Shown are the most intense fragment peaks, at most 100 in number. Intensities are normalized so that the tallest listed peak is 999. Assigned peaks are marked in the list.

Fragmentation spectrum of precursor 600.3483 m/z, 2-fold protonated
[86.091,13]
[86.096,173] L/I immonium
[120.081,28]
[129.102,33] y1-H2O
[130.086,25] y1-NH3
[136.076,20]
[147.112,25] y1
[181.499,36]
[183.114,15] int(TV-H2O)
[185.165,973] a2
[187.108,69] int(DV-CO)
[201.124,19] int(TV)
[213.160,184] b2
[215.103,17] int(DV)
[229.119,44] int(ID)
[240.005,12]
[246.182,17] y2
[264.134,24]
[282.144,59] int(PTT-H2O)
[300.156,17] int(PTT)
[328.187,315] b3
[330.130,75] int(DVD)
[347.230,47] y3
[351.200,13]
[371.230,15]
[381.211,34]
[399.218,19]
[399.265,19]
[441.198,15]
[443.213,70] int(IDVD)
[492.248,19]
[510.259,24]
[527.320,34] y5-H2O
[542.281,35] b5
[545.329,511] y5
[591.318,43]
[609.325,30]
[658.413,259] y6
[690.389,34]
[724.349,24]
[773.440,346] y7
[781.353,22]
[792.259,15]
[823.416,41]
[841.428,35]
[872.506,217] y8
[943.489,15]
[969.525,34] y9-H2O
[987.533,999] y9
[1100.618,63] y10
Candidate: VIDVDLPTTVK, probability 0.99
Modified residues: none
Precursor error: +1.0 ppm
Share of listed intensity explained: 89%
Bond coverage: 9 of 10
Protein's organism: Pisum sativum
Residues whose order the peaks leave open: P7-T8

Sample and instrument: Sample origin: Lathyrus oleraceus. Experimental condition: material: chloroplast membrane fraction; extract: sucrose gradient membrane fraction, in-gel tryptic digest. The digest was prepared with trypsin. Measurements were performed with Orbitrap Eclipse as the instrument.